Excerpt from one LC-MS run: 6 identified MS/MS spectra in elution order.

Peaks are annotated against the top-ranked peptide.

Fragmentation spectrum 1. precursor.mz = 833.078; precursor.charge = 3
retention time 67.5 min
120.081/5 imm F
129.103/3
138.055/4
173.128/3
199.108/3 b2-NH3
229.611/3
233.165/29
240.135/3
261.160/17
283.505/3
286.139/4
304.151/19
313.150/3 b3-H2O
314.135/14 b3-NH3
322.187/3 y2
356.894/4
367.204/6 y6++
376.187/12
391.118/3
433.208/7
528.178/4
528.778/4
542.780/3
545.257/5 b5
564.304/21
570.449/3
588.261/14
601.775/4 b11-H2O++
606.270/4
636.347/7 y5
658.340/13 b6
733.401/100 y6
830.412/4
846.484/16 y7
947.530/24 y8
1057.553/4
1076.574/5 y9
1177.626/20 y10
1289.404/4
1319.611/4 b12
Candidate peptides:
1. SKDDVIQM[Oxidation]EGTVTETLPNTVFR with an M+1 precursor | 0.85
Chemical formula: C106H174N28O39S; Matched intensity: 56%; Backbone bonds with an ion: 9 of 21

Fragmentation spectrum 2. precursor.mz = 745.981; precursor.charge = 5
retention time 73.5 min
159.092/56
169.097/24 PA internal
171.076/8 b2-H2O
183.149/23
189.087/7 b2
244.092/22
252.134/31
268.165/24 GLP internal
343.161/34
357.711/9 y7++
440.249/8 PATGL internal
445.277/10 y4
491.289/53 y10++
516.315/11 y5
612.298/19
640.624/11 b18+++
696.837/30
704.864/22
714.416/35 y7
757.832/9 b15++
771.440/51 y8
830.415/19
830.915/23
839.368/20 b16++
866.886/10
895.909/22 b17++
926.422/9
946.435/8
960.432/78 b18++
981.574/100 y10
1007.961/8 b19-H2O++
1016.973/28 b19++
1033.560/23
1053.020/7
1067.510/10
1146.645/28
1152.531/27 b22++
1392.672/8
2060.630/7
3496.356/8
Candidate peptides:
1. STAEGETGHAHGHLEYLEIVGDPATGLPIGPTAANLK with an M+2 precursor | 0.90
Chemical formula: C163H255N45O55; Matched intensity: 58%; Backbone bonds with an ion: 12 of 36

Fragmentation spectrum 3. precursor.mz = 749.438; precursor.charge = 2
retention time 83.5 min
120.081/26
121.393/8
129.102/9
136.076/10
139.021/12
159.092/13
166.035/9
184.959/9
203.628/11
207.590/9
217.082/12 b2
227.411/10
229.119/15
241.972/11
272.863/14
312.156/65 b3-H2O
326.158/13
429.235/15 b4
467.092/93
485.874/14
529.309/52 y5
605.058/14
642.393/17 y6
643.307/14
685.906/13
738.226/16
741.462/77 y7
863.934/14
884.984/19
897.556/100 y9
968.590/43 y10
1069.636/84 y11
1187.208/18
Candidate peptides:
1. DTIVTAGVVIPLGSR | 0.99
Chemical formula: C66H116N18O21; Matched intensity: 54%; Backbone bonds with an ion: 7 of 14; Specificity: one end was not made by the enzyme

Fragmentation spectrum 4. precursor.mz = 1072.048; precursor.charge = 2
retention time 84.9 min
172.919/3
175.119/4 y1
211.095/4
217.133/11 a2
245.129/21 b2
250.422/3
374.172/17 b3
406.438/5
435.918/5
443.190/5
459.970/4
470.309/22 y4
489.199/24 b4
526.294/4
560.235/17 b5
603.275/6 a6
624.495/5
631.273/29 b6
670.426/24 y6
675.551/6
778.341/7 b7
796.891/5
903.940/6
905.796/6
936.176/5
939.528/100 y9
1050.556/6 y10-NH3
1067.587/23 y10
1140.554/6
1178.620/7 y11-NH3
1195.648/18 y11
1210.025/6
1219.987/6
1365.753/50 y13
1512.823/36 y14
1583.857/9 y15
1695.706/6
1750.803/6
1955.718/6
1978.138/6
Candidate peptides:
1. PFEDAAFGLQQPGDLSPVVR | 0.99
Chemical formula: C97H147N25O30; Matched intensity: 80%; Backbone bonds with an ion: 12 of 19

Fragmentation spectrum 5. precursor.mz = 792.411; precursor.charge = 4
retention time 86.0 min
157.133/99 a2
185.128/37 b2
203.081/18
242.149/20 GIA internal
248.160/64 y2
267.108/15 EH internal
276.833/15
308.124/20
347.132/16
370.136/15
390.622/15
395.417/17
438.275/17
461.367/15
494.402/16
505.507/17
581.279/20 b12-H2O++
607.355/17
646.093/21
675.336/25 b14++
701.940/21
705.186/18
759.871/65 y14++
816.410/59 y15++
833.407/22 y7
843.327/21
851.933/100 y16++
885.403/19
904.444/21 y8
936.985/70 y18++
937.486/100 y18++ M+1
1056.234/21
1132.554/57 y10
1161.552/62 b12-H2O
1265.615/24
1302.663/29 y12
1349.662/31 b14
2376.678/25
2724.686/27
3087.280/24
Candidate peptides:
1. AILAEHPDSTGSLGIAISEAVEVAAQRDDTK with an M+2 precursor | 0.90
Chemical formula: C134H222N38O50; Matched intensity: 68%; Backbone bonds with an ion: 11 of 30

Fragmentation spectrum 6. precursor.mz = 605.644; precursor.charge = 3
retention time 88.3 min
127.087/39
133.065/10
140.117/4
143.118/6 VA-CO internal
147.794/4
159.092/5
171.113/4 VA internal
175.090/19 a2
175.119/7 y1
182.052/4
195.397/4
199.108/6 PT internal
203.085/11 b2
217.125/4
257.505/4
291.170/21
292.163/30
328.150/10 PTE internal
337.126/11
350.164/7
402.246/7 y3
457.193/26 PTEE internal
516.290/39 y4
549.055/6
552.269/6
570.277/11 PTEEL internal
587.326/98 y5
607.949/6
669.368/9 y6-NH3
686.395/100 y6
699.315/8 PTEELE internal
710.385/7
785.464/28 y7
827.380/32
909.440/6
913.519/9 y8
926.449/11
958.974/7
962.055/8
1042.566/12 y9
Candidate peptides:
1. AMPTEELEQVVANINR with an M+1 precursor | 0.99
Chemical formula: C76H128N22O27S; Matched intensity: 64%; Backbone bonds with an ion: 9 of 15

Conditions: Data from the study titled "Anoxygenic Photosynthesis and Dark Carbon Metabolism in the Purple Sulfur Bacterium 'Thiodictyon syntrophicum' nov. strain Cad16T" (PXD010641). Source species: Candidatus Thiodictyon syntrophicum str. Cad16. Purple sulfur bacterium str. Cad16T cultures were incubated in dialysis bags in the Lake Cadagno chemocline for three months. Samples were taken during day (light) and night (dark) to compare the proteome by label-free quantitative proteomics. Cell pellets lysed in sodium deoxycholate, sonicated, digested with iST kit; nanoLC C18 column, Q Exactive DDA, label-free quantification with MaxQuant. Sample conditions: strain: Cad16T; genome: GCA_002813775.1; material: cells from in situ dialysis bag culture; medium: autotrophic Pfennig's medium II; setting: Lake Cadagno chemocline, in situ. Digested with trypsin. Instrument used: Q Exactive. Fragmentation used: HCD.